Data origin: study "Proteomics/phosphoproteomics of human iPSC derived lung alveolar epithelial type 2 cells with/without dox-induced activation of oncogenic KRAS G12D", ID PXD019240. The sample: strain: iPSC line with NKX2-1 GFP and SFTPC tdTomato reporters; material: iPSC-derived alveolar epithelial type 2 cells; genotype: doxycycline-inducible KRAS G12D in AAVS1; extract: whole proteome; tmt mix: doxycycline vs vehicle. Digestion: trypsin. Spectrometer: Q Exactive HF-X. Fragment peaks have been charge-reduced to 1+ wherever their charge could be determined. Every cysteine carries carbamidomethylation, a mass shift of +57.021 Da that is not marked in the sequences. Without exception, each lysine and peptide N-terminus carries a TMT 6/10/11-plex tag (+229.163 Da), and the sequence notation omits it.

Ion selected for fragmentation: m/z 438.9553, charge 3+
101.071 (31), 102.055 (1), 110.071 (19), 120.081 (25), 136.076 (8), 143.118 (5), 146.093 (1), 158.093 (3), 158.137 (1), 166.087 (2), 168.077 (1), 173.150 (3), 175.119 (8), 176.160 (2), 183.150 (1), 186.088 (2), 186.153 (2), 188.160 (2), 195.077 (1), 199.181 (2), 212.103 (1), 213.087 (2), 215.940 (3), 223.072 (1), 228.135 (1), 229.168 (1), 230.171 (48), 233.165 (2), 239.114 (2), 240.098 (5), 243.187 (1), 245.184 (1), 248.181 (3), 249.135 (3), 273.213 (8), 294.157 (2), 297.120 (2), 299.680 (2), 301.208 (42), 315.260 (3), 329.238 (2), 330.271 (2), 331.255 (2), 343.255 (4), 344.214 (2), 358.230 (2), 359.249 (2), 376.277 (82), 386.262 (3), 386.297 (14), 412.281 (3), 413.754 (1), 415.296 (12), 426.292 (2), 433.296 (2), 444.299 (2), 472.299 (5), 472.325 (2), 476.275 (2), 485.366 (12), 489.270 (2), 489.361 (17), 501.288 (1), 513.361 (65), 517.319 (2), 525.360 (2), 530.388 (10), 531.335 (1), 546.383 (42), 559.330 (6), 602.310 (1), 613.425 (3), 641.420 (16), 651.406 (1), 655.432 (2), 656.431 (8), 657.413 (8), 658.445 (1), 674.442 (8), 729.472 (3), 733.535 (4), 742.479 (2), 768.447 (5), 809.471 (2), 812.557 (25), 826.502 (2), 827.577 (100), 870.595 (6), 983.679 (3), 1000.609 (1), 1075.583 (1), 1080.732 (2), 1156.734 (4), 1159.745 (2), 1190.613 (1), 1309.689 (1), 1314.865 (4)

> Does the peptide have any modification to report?
No, nothing to report.

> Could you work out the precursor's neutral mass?
Neutral mass = 3 × (m/z − 1.00728) = 1313.844 Da.

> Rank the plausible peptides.
ALVQQGLK
Chance of being right: 99%

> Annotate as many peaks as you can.
101.071 imm. Q, 158.093 internal QG-CO, 186.088 internal QG, 228.135 internal VQ, 230.171 cleaved tag, 245.184 y2^2+, 273.213 a1, 301.208 b1, 359.249 y1-NH3, 376.277 y1, 386.297 a2, 485.366 a3, 489.361 y2, 513.361 b3, 546.383 y3, 613.425 a4, 641.420 b4, 656.431 y4-H2O, 657.413 y4-NH3, 674.442 y4, 809.471 b6-NH3, 826.502 b6

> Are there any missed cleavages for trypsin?
Zero.